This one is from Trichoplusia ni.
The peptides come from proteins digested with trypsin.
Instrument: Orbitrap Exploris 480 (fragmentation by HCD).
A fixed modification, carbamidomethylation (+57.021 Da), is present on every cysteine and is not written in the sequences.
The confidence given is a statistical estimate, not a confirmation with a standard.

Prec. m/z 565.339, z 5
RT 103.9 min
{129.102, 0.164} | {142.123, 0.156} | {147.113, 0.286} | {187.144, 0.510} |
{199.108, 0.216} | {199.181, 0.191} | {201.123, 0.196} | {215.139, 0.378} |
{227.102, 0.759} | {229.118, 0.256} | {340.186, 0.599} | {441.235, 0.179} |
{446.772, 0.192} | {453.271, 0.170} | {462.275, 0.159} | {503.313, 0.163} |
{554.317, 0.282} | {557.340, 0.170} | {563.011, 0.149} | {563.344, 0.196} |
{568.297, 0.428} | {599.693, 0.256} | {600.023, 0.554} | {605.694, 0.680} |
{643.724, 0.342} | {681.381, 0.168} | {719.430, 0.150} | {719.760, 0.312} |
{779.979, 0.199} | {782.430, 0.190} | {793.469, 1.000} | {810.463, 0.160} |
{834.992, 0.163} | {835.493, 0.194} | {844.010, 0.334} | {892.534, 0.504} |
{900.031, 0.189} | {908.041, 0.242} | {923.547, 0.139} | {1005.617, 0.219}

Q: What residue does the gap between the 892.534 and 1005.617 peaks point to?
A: gap=113.083; residue=leucine or isoleucine (L/I); residue mass=113.084

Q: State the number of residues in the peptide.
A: A total of 25 residues.

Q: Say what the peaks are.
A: 147.113: y1 +K, 793.469: y7, 892.534: y8 +V, 446.772: y8(2+), 1005.617: y9 +L, 503.313: y9(2+), 779.979: y14(2+), 844.010: y15(2+) +Q, 563.011: y15(3+), 908.041: y16(2+) +Q, 605.694: y16(3+), 719.430: y19(3+) +DLI, 215.139: b2 +IT, 441.235: b4 +PE, 554.317: b5 +I, 782.430: b7 +ID, 129.102: y1-H2O, 835.493: y15-NH3(2+), 187.144: a2, 199.108: TP internal, 201.123: ID-CO internal, 227.102: PE internal, 229.118: ID internal, 340.186: PEI internal, 453.271: PEII internal, 568.297: PEIID internal, 681.381: PEIIDL internal, 563.344: y15(3+) iso1, 719.760: y19(3+) iso1

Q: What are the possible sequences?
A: ITPEIIDLIQQQRLGVLVGGTRFKK (0.99)

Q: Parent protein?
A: Engulfment and cell motility protein 1 (LOC113497273, A0A7E5VW33), residues 556 to 580.

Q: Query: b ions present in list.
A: b2, b4, b5 and b7.

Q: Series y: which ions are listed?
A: y1, y7, y8, y9, y14, y15, y16 and y19.

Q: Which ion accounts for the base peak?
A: m/z 793.469, ion y7, the last 7 residues (GGTRFKK), charge 1+.